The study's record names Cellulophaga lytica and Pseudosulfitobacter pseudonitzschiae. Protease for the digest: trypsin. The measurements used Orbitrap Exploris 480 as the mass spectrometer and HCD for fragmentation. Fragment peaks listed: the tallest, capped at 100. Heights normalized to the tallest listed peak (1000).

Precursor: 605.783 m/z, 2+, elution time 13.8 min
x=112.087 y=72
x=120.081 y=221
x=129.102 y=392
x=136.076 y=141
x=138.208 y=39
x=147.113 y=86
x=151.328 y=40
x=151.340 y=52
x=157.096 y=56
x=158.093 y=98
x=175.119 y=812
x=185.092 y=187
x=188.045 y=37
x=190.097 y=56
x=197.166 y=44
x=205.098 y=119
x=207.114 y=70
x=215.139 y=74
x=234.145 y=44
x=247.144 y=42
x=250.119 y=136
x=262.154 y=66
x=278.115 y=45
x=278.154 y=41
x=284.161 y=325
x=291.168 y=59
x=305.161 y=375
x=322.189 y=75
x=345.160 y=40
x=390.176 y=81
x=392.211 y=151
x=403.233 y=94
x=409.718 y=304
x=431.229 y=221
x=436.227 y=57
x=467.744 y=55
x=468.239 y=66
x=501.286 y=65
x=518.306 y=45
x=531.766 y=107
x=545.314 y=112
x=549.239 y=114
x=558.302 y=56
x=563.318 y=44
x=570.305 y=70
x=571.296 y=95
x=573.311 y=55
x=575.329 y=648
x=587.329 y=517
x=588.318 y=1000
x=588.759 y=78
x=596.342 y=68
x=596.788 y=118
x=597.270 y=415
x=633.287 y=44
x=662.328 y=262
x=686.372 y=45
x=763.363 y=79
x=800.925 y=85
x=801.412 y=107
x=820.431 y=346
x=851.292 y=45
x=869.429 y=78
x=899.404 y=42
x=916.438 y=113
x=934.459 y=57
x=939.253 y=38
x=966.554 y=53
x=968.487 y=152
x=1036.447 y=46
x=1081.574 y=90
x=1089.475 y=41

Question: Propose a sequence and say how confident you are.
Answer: NYDRPENFR [high, 98%]

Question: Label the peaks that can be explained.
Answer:
112.087  immonium R-NH3
120.081  immonium F
136.076  immonium Y
158.093  y1-NH3
175.119  y1
250.119  a2
278.115  b2
305.161  y2-NH3
322.189  y2
409.718  y6 2+
436.227  y3
549.239  b4
596.788  parent-H2O 2+
597.270  parent-NH3 2+
662.328  y5
801.412  y6-NH3
916.438  y7-NH3
1036.447  b8

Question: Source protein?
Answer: Phage shock protein C, PspC (Celly_2502, F0RI38, Cellulophaga lytica), residues 373 to 381.

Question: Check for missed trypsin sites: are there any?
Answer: It has none.

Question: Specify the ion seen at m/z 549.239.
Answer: The annotation at m/z 549.239 is b4, which stands for the first 4 residues (NYDR), charge 1+.

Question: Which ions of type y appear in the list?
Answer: y1, y2, y3, y5 and y6.